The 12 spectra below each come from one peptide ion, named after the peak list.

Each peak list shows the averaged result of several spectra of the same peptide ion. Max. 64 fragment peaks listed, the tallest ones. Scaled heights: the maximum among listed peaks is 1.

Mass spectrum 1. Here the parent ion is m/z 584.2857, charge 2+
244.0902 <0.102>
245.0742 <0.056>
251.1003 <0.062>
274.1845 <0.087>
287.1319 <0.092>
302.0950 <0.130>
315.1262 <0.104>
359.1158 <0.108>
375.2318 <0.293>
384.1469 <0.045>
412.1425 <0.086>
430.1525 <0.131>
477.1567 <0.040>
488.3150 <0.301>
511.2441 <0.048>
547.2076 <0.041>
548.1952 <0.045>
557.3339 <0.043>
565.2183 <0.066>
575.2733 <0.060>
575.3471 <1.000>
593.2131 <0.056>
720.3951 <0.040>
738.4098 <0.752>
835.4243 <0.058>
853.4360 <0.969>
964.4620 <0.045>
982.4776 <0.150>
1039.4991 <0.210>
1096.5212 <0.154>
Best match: AGGEDYSLTVR
Estimated confidence: 99%
Could also be: nothing close
Chemical formula: C49H78N14O19; Share of listed intensity explained: 97%; Order not fixed by the main ion series: V10-R11
Fragment ions: 244.0902 (int GGE), 245.0742 (int ED), 251.1003 (int YS), 274.1845 (y2), 287.1319 (a4), 302.0950 (int GED), 315.1262 (b4), 359.1158 (int GGED), 375.2318 (y3), 412.1425 (b5-H2O), 430.1525 (b5), 488.3150 (y4), 511.2441 (y9-H2O++), 557.3339 (y5-H2O), 565.2183 (a6), 575.2733 (p-H2O++), 575.3471 (y5), 593.2131 (b6), 720.3951 (y6-H2O), 738.4098 (y6), 835.4243 (y7-H2O), 853.4360 (y7), 964.4620 (y8-H2O), 982.4776 (y8), 1039.4991 (y9), 1096.5212 (y10)

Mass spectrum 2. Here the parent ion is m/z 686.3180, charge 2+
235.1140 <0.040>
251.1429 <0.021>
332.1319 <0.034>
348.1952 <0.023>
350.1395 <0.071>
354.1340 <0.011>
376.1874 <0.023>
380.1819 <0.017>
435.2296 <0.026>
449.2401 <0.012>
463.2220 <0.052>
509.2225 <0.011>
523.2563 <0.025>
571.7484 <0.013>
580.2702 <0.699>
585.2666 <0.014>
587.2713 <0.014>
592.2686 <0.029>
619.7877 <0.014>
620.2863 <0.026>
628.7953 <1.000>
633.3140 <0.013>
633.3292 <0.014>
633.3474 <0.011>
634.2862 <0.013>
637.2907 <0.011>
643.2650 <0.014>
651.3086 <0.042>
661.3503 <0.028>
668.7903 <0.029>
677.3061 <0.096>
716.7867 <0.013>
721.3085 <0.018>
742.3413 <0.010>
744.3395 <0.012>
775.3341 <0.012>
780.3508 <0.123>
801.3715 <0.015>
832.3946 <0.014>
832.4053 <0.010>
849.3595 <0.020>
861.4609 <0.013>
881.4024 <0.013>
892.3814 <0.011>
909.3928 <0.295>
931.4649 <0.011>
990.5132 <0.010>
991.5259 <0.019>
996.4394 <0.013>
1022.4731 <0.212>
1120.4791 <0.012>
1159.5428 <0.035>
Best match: DPHIEEQFGSGR
Estimated confidence: 99%
Could also be: nothing close
Chemical formula: C58H86N18O21; Share of listed intensity explained: 90%; Species: Zea mays; Order not fixed by the main ion series: G9-R12
Fragment ions: 235.1140 (int PH), 251.1429 (int HI), 332.1319 (b3-H2O), 348.1952 (int PHI), 350.1395 (b3), 376.1874 (y4), 380.1819 (int HIE), 435.2296 (a4), 463.2220 (b4), 509.2225 (int HIEE), 523.2563 (y5), 571.7484 (y10-NH3++), 580.2702 (y10++), 592.2686 (b5), 619.7877 (y11-H2O++), 620.2863 (y11-NH3++), 628.7953 (y11++), 634.2862 (y6-NH3), 651.3086 (y6), 677.3061 (p-H2O++), 721.3085 (b6), 780.3508 (y7), 849.3595 (b7), 892.3814 (y8-NH3), 909.3928 (y8), 996.4394 (b8), 1022.4731 (y9), 1159.5428 (y10)

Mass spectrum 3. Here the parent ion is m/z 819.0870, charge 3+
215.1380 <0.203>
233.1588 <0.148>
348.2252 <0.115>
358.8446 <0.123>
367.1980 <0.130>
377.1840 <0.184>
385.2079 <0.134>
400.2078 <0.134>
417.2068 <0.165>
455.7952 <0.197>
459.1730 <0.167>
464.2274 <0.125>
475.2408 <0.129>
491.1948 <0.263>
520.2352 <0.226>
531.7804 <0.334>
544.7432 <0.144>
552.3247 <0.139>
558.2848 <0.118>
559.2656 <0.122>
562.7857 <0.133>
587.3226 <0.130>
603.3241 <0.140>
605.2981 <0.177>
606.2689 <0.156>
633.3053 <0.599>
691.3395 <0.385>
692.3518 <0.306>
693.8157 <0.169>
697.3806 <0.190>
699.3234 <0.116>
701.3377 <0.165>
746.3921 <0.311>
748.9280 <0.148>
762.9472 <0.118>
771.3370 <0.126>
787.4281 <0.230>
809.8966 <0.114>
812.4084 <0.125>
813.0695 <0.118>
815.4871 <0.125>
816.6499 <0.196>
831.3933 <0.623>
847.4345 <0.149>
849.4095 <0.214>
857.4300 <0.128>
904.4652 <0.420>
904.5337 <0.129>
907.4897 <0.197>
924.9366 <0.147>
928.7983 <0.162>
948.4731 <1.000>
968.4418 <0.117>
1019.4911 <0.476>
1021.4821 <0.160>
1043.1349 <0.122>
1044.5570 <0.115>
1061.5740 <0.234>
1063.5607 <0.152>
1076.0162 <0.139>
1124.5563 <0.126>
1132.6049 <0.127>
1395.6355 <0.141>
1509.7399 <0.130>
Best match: (ac)-AAAAHQVSAVIFDLDGTLLDTER
Estimated confidence: 99%
Could also be: nothing close
Chemical formula: C107H171N29O37; Share of listed intensity explained: 45%; Order not fixed by the main ion series: A1-H5, Q6-V7, S8-A9, F12-D13, D20-R23
Fragment ions: 215.1380 (int TL), 464.2274 (b5), 520.2352 (y4), 558.2848 (y10-NH3++), 633.3053 (y5), 691.3395 (b7), 692.3518 (b7 iso1), 746.3921 (y6), 813.0695 (p-H2O+++), 831.3933 (b9-H2O), 847.4345 (y7), 849.4095 (b9), 904.4652 (y8), 948.4731 (b10), 1019.4911 (y9), 1044.5570 (b11-NH3), 1061.5740 (b11), 1132.6049 (y10)

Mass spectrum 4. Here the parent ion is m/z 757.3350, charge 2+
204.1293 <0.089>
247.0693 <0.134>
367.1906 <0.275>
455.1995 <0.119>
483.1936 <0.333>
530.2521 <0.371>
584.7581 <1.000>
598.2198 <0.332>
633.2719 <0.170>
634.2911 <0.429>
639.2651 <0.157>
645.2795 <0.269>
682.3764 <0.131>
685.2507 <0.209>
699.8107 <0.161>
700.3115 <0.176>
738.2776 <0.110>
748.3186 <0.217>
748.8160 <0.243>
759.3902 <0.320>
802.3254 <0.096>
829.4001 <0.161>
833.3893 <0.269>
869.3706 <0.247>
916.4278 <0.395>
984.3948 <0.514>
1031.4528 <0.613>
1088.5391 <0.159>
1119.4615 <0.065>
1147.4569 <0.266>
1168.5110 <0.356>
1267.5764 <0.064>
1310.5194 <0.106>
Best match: DMVHDSAIDYYGK
Estimated confidence: 99%
Could also be: nothing close
Chemical formula: C66H96N16O23S; Share of listed intensity explained: 85%; Order not fixed by the main ion series: A7-I8, G12-K13
Fragment ions: 204.1293 (y2), 247.0693 (b2), 367.1906 (y3), 455.1995 (a4), 483.1936 (b4), 530.2521 (y4), 584.7581 (y10++), 598.2198 (b5), 634.2911 (y11++), 645.2795 (y5), 685.2507 (b6), 699.8107 (y12++), 700.3115 (y12++ iso1), 738.2776 (b7-H2O), 748.3186 (p-H2O++), 748.8160 (p-NH3++), 829.4001 (y7), 869.3706 (b8), 916.4278 (y8), 984.3948 (b9), 1031.4528 (y9), 1119.4615 (a10), 1147.4569 (b10), 1168.5110 (y10), 1267.5764 (y11), 1310.5194 (b11)

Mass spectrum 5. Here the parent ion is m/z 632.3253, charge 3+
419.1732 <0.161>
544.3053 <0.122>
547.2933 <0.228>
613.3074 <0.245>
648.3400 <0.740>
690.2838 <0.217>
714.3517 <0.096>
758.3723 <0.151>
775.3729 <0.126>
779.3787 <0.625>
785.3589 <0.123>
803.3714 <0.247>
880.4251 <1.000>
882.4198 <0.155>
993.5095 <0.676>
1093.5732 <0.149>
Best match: DGVTTTDIVLTMTQMLR
Estimated confidence: 90%
Could also be: nothing close
Chemical formula: C79H139N21O28S2; Share of listed intensity explained: 82%; Order not fixed by the main ion series: D1-D7, Q14-R17
Fragment ions: 419.1732 (int TTTD), 547.2933 (y4), 648.3400 (y5), 690.2838 (b7), 775.3729 (a8), 779.3787 (y6), 785.3589 (b8-H2O), 803.3714 (b8), 880.4251 (y7), 993.5095 (y8)

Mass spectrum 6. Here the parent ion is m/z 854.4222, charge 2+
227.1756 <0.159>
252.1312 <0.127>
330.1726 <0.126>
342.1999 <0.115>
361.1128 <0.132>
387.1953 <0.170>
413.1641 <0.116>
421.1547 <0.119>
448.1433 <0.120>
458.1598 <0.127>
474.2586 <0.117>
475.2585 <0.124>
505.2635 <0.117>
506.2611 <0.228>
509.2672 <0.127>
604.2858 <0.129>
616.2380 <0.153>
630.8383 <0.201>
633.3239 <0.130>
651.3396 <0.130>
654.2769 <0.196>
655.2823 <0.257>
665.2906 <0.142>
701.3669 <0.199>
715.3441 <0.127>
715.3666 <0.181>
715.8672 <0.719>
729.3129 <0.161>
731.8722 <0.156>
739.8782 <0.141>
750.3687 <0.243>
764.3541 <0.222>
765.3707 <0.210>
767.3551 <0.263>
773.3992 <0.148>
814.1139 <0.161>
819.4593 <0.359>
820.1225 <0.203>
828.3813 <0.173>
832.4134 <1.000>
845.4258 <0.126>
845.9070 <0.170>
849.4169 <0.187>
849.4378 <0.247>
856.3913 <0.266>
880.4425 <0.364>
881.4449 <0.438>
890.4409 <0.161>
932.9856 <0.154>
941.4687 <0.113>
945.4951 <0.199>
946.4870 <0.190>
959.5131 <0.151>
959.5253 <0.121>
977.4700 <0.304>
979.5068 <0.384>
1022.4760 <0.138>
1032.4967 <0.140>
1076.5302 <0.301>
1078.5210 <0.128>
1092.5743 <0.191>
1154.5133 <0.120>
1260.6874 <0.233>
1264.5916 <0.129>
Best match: DMNSPAIVLLGDSYGR
Estimated confidence: 90%
Could also be: nothing close
Chemical formula: C73H118N20O25S; Share of listed intensity explained: 22%; Order not fixed by the main ion series: D1-N3, P5-A6, G11-R16
Fragment ions: 361.1128 (b3), 448.1433 (b4), 616.2380 (b6), 630.8383 (y12++), 654.2769 (y6), 729.3129 (b7), 767.3551 (y7), 828.3813 (b8), 845.9070 (p-NH3++), 880.4425 (y8), 941.4687 (b9), 979.5068 (y9), 1092.5743 (y10), 1260.6874 (y12)

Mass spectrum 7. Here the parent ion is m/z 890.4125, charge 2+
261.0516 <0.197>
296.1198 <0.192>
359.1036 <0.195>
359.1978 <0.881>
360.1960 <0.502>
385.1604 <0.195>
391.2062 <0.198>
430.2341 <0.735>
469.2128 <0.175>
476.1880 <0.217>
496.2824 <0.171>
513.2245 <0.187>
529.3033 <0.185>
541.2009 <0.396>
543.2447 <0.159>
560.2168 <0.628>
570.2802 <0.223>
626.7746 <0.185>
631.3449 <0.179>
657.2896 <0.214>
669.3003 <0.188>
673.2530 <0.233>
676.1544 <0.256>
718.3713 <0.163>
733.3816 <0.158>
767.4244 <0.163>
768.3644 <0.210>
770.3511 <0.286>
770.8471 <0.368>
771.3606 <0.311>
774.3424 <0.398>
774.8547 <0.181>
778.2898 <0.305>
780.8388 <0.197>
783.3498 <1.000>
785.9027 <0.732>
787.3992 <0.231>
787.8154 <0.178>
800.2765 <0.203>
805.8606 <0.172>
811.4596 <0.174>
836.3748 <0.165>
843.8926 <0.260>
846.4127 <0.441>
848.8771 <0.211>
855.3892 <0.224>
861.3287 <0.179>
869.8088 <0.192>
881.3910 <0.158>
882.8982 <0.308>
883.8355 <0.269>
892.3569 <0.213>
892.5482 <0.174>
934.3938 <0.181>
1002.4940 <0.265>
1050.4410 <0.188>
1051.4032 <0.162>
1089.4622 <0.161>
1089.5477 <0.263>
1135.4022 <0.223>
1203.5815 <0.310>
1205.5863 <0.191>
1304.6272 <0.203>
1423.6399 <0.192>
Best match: DVC(cam)TTNSGVDTTVAPSR
Estimated confidence: 99%
Could also be: nothing close
Chemical formula: C70H118N22O30S; Share of listed intensity explained: 33%; Order not fixed by the main ion series: D1-V2, C3-T4, G8-V9, D10-T12, P15-R17
Fragment ions: 359.1978 (y3), 430.2341 (y4), 529.3033 (y5), 673.2530 (b6-H2O), 774.3424 (y15-H2O++), 774.8547 (y15-NH3++), 778.2898 (b7), 783.3498 (y15++), 846.4127 (y8), 881.3910 (p-H2O++), 934.3938 (b9), 1002.4940 (y10), 1089.5477 (y11), 1203.5815 (y12), 1304.6272 (y13)

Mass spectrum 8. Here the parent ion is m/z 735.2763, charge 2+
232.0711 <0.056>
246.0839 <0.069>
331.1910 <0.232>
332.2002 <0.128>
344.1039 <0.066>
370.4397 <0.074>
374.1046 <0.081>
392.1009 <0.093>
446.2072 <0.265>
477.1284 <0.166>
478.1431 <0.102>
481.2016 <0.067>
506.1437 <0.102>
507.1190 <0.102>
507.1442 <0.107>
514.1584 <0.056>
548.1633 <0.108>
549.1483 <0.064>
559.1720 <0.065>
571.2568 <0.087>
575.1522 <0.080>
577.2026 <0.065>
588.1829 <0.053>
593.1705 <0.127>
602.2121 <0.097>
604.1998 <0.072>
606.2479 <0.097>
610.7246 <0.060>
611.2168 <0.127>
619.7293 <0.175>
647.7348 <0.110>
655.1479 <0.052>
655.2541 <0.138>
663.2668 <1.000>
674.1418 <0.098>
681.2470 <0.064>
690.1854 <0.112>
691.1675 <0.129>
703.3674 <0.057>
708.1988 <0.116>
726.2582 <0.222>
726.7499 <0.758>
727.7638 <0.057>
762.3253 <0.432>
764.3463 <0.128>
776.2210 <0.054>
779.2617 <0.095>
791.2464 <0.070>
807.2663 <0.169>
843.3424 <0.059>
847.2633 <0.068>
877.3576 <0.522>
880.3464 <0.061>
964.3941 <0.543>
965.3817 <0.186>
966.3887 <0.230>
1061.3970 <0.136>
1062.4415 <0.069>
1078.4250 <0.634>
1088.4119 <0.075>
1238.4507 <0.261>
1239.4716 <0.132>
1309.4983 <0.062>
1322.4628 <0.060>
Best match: C(cam)AC(cam)NSDVGC(cam)DPSK
Estimated confidence: 99%
Could also be: nothing close
Chemical formula: C54H88N18O24S3; Share of listed intensity explained: 74%; Order not fixed by the main ion series: P11-K13
Fragment ions: 232.0711 (b2), 331.1910 (y3), 392.1009 (b3), 446.2072 (y4), 477.1284 (int C(cam)NSD), 478.1431 (a4), 506.1437 (b4), 575.1522 (b5-H2O), 593.1705 (b5), 606.2479 (y5), 610.7246 (y11-H2O++), 611.2168 (y11-NH3++), 619.7293 (y11++), 655.2541 (y12++), 663.2668 (y6), 690.1854 (b6-H2O), 691.1675 (b6-NH3), 708.1988 (b6), 726.2582 (p-H2O++), 726.7499 (p-NH3++), 762.3253 (y7), 779.2617 (a7), 807.2663 (b7), 847.2633 (b8-NH3), 877.3576 (y8), 964.3941 (y9), 965.3817 (y9 iso1), 1061.3970 (y10-NH3), 1078.4250 (y10), 1238.4507 (y11), 1239.4716 (y11 iso1), 1309.4983 (y12)

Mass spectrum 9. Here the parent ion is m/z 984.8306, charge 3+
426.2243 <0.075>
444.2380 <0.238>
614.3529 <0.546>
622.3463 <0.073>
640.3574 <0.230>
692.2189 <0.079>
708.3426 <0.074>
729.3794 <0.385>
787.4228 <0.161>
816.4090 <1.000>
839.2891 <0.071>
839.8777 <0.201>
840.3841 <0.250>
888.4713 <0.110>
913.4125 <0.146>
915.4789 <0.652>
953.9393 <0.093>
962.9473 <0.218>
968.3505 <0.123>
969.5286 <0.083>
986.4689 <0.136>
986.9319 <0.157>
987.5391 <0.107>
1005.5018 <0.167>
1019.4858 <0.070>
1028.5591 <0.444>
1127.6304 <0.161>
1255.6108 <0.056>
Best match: ALTGTPVFTVC(cam)NSSNEFVLVSDPATGLR
Estimated confidence: 90%
Could also be: nothing close
Chemical formula: C129H206N34O43S; Share of listed intensity explained: 70%; Order not fixed by the main ion series: A1-T5, P6-V7, C11-F17, P23-R28
Fragment ions: 426.2243 (b5-H2O), 444.2380 (b5), 614.3529 (y6), 622.3463 (b7-H2O), 640.3574 (b7), 729.3794 (y7), 787.4228 (b8), 816.4090 (y8), 888.4713 (b9), 915.4789 (y9), 969.5286 (b10-H2O), 987.5391 (b10), 1028.5591 (y10), 1127.6304 (y11)

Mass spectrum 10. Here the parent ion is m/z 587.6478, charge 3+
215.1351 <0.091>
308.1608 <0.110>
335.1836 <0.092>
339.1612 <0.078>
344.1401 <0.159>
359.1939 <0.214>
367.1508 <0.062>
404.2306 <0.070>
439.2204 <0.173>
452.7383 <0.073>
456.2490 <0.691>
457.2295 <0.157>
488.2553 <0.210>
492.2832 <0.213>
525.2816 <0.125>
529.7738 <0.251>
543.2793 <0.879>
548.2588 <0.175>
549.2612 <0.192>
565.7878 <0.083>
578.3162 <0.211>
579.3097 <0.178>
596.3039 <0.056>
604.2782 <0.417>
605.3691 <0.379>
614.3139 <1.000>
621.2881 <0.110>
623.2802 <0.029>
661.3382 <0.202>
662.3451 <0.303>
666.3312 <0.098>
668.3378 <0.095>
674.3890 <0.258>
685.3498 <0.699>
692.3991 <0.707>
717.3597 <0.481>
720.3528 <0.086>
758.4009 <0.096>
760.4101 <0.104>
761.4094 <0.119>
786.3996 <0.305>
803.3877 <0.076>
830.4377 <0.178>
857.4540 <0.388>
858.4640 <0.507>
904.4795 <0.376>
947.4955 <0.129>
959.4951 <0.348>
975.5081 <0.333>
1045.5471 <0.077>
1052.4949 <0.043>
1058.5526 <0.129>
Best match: ALVHALSPDATAASPPSR
Estimated confidence: 99%
Could also be: nothing close
Chemical formula: C76H125N23O25; Share of listed intensity explained: 57%; Order not fixed by the main ion series: A1-A5, P8-D9, P16-R18
Fragment ions: 308.1608 (int VHA), 359.1939 (y3), 439.2204 (y4-NH3), 452.7383 (b9++), 456.2490 (y4), 488.2553 (b10++), 492.2832 (b5), 529.7738 (b11-H2O++), 543.2793 (y5), 596.3039 (y6-H2O), 605.3691 (b6), 614.3139 (y6), 668.3378 (y7-NH3), 674.3890 (b7-H2O), 685.3498 (y7), 692.3991 (b7), 786.3996 (y8), 904.4795 (b9), 975.5081 (b10), 1052.4949 (y11-NH3), 1058.5526 (b11-H2O)

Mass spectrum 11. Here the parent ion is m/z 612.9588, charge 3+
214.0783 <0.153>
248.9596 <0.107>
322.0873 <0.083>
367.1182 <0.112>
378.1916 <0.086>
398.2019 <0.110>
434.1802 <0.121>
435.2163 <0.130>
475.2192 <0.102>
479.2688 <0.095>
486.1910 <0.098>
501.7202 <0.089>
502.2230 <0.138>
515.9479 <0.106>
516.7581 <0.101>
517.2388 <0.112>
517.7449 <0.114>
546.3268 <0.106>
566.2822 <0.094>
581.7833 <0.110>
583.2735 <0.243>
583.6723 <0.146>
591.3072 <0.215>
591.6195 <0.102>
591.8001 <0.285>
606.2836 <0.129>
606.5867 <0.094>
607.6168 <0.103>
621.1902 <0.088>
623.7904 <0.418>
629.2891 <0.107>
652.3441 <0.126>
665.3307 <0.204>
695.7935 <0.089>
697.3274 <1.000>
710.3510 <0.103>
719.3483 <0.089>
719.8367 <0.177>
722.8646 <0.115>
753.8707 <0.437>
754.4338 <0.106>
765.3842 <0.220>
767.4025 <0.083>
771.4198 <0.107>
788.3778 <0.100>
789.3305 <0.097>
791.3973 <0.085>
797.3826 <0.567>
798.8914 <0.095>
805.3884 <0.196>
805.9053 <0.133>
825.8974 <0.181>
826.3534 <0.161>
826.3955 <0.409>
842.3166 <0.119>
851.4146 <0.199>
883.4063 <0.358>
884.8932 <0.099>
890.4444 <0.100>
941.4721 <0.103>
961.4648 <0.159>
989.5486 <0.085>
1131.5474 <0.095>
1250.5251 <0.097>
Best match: AN(deam)GSLFDVAHM(ox)C(cam)GLSLK
Estimated confidence: 99%
Could also be: nothing close
Chemical formula: C78H125N21O26S2; Share of listed intensity explained: 44%; Order not fixed by the main ion series: H10-S15, L16-K17
Fragment ions: 516.7581 (y9++), 566.2822 (y10++), 591.6195 (p-CH4SO+++), 591.8001 (y11-CH4SO++), 623.7904 (y11++), 665.3307 (y12-CH4SO++), 697.3274 (y12++), 753.8707 (y13++), 765.3842 (y14-CH4SO++), 788.3778 (y14-H2O++), 789.3305 (b15++), 797.3826 (y14++), 825.8974 (y15++), 851.4146 (y16-CH4SO++), 883.4063 (y16++), 961.4648 (y8), 1131.5474 (y10)

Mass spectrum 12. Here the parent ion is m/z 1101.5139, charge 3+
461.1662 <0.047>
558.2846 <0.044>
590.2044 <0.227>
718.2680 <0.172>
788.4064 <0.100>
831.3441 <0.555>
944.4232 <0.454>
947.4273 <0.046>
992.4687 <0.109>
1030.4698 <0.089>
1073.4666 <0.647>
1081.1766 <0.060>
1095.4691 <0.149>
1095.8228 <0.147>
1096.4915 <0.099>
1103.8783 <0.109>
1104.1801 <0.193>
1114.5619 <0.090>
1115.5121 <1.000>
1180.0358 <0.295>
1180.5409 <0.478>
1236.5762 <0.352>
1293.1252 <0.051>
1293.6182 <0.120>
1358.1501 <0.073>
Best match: DVDMEQLLEPQNQDHPWNPLDPVSDTAAK
Estimated confidence: 90%
Could also be: nothing close
Chemical formula: C142H216N38O51S; Share of listed intensity explained: 84%; Order not fixed by the main ion series: D1-M4, P10-N18, P19-D21, P22-K29
Fragment ions: 461.1662 (b4), 590.2044 (b5), 718.2680 (b6), 788.4064 (y8), 831.3441 (b7), 944.4232 (b8), 1073.4666 (b9), 1095.4691 (b18++), 1095.8228 (p-NH3+++), 1115.5121 (y20++), 1180.0358 (y21++), 1180.5409 (y21++ iso1), 1236.5762 (y22++), 1293.1252 (y23++), 1293.6182 (y23++ iso1)

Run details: Organism of origin: Zea mays. The data were collected using CID fragmentation.